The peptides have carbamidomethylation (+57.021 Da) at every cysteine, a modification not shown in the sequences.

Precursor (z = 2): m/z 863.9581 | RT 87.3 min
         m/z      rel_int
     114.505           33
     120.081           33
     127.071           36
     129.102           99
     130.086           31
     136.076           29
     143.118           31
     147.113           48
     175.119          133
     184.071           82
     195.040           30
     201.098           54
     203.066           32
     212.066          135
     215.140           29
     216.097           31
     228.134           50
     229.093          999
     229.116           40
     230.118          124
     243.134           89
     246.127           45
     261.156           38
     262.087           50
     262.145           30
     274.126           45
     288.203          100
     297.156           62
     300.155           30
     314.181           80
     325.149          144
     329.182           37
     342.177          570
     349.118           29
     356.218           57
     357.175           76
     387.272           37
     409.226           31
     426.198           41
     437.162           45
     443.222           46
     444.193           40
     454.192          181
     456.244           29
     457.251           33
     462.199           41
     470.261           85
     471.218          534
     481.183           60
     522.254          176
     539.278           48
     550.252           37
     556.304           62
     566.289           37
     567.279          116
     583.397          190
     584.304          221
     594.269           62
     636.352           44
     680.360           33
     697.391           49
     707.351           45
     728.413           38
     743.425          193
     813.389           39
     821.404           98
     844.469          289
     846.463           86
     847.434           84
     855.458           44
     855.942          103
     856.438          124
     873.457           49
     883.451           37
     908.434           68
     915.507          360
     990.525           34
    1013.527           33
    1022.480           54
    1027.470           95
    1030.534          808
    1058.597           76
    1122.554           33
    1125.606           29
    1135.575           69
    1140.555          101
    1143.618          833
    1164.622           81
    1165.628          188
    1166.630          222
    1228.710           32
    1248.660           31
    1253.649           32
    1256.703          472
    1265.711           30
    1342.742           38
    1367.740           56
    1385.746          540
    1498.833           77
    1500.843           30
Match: NNIEIIDATCPVVLR (confidence 0.99)
PTMs: only the fixed ones; Theoretical neutral mass: 1725.9084 Da; Precursor error: -3.9 ppm; Explained intensity: 68%; Bonds covered: 12 of 14; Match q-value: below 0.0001; Order not fixed by the main ion series: P11-V12
Ions assigned: 175.12: y1, 201.10: a2, 212.07: b2-NH3, 215.14: int IE-CO, 228.13: int NI, 229.09: b2, 243.13: int IE, 262.09: int TC, 288.20: y2, 300.16: int IDA, 314.18: a3, 325.15: b3-NH3, 342.18: b3, 356.22: int IEI, 357.18: int NIE, 387.27: y3, 443.22: a4, 454.19: b4-NH3, 470.26: int NIEI, 471.22: b4, 566.29: b5-H2O, 567.28: b5-NH3, 583.40: y5, 584.30: b5, 680.36: b6-NH3, 697.39: b6, 743.43: y6, 844.47: y7, 855.46: a8, 883.45: b8, 915.51: y8, 1030.53: y9, 1125.61: y10-H2O, 1143.62: y10, 1256.70: y11, 1367.74: y12-H2O, 1385.75: y12, 1498.83: y13

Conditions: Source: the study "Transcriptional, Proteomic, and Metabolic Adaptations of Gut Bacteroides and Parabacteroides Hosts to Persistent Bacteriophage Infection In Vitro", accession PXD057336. Enzyme: trypsin. The instrument in this experiment was Orbitrap Exploris 480; ions were fragmented by HCD.